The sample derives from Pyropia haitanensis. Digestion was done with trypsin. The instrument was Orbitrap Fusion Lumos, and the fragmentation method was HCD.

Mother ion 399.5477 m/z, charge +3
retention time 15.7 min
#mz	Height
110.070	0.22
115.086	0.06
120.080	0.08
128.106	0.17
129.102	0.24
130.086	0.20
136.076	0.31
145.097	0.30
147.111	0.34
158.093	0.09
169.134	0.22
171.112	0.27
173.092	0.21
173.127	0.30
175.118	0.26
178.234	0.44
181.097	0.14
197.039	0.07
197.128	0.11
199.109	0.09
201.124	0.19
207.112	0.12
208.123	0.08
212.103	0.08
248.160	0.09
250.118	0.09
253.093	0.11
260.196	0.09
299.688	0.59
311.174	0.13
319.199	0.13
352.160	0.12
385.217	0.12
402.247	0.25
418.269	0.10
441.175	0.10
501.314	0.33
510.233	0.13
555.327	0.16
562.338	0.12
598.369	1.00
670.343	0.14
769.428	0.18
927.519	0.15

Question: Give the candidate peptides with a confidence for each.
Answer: PTASAVDHVATK [confident, 99%]

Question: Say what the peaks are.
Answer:
110.070  imm(H)
129.102  y1-H2O
130.086  y1-NH3
147.111  y1
171.112  a2
181.097  b2-H2O
199.109  b2
201.124  y4-NH3++
248.160  y2
319.199  y3
385.217  y7++
418.269  y4
555.327  y5
769.428  y7

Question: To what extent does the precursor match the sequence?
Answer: Theoretical m/z 399.5472; mass error +1.3 ppm.

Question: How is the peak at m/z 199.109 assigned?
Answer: The peak at m/z 199.109 comes from b2, that is, the first 2 residues (PT), charge 1+.